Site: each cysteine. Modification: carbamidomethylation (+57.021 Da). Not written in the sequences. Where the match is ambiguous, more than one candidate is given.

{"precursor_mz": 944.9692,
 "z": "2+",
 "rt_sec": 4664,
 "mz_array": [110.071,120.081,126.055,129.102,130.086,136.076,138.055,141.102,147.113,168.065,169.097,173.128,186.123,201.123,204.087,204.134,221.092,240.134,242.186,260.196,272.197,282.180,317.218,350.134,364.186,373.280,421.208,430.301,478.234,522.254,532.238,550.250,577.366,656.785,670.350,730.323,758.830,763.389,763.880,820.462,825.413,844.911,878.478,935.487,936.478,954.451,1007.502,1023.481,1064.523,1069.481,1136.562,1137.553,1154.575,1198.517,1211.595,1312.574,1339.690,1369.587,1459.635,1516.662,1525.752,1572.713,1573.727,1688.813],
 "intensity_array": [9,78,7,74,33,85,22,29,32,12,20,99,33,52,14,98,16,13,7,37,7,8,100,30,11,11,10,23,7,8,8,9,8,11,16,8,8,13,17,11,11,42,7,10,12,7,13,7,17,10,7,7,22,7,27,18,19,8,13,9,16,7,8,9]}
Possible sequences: no confident match
Neutral mass: 1887.924 Da

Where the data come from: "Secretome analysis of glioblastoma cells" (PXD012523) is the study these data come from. Organism: Homo sapiens. Recorded for this sample: strain: LN308 glioblastoma cell line; material: conditioned medium (secretome); medium: serum-free DMEM; extract: ethanol-precipitated proteins, tryptic digest. Proteins were digested with trypsin. Instrument used: Q Exactive. Fragmentation used: HCD.